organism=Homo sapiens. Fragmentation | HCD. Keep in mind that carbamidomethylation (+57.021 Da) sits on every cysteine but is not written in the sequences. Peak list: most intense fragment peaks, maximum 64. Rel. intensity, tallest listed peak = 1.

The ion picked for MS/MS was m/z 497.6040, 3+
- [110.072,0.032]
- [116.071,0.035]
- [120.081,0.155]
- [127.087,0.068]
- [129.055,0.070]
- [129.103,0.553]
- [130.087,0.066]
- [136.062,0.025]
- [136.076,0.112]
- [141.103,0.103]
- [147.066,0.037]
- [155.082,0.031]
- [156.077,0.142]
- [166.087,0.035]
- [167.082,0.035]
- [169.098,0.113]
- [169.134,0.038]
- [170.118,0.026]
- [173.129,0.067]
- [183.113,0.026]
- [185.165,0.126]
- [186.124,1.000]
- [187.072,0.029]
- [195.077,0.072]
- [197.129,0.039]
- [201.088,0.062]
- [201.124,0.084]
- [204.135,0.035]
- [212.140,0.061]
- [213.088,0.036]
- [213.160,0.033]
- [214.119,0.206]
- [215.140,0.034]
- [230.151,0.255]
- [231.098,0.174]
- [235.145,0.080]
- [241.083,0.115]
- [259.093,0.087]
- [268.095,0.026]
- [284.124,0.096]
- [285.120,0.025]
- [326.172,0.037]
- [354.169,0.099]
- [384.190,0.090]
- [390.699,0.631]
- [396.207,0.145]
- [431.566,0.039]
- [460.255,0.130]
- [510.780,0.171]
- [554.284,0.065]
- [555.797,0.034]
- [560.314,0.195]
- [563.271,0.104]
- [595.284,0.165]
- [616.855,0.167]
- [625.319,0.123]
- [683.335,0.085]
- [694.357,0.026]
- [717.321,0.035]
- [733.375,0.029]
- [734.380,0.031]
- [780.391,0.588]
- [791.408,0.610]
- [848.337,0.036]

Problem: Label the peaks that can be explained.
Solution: 204.14 y2; 595.28 y6; 694.36 y7; 791.41 y8; 396.21 y8++; 460.26 y9++; 510.78 y10++; 560.31 y11++; 616.86 y12++; 259.09 b2; 129.10 y1-H2O; 130.09 y1-NH3; 186.12 y2-H2O; 241.08 b2-H2O; 354.17 b3-H2O; 554.28 b5-H2O; 231.10 a2; 214.12 int. VGG; 136.08 imm. Y

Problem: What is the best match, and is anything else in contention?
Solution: EELVTKPVGGNYGK
Conf.: almost certain
Runners-up: nothing close

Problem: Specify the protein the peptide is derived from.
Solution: Eukaryotic translation initiation factor 3 subunit C-like protein (EIF3CL, B5ME19), residues 20 to 33 (shared; other genes: 1).

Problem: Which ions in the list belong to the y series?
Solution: y2, y6, y7, y8, y9, y10, y11 and y12.

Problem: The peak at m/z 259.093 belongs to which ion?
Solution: The peak at m/z 259.093 is b2: the first 2 residues (EE), charge 1+.